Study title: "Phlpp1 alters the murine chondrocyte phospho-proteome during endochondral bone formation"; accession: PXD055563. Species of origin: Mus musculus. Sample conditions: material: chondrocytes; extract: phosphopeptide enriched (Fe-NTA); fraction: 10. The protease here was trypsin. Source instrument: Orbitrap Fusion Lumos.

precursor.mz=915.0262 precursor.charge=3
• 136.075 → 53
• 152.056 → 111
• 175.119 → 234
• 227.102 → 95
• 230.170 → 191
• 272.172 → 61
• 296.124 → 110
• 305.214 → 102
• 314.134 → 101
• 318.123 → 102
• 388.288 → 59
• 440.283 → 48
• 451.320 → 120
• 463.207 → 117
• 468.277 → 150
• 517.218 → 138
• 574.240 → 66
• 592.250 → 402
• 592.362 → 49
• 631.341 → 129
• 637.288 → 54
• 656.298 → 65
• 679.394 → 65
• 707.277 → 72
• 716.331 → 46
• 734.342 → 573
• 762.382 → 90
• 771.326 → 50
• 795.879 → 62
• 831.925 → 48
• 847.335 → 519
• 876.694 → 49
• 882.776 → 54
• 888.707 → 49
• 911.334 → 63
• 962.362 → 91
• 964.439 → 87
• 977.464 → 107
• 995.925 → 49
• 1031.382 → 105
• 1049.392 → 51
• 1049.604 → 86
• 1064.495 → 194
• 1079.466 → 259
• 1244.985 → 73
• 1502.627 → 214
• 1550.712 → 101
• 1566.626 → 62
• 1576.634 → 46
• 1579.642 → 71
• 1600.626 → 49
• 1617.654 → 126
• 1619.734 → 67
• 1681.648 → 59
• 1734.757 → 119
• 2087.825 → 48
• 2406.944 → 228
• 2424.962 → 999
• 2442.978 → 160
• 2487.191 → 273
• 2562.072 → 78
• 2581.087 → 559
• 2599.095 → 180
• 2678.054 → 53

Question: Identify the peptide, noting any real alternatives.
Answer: (+304.21)-YYMSDDISRDS(+79.97)DGM(+15.99)DEQC(+57.02)R, 0.90; else (+304.21)-YYMSDDIS(+79.97)RDSDGM(+15.99)DEQC(+57.02)R, 0.10

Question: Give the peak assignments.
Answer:
m/z 136.075: imm(Y)
m/z 175.119: y1
m/z 305.214: cleaved tag
m/z 318.123: y2-NH3
m/z 440.283: a1
m/z 463.207: y3
m/z 468.277: b1
m/z 574.240: y4-H2O
m/z 592.250: y4
m/z 631.341: b2
m/z 707.277: y5
m/z 762.382: b3
m/z 847.335: y7-CH4SO
m/z 911.334: y7
m/z 962.362: y8-CH4SO
m/z 964.439: b5
m/z 1079.466: b6
m/z 1550.712: b10
m/z 1566.626: y13-H3PO4
m/z 1619.734: b11-H3PO4
m/z 1681.648: y14-H3PO4
m/z 1734.757: b12-H3PO4
m/z 2087.825: b15-CH4SO

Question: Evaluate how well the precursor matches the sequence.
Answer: Error -0.1 ppm vs. calculated m/z 915.0263.

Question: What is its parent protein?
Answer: Transcriptional regulator ATRX (Atrx, Q61687), residues 202 to 220.

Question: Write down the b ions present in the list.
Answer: b1, b2, b3, b5, b6 and b10.

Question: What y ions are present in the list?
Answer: y1, y3, y4, y5 and y7.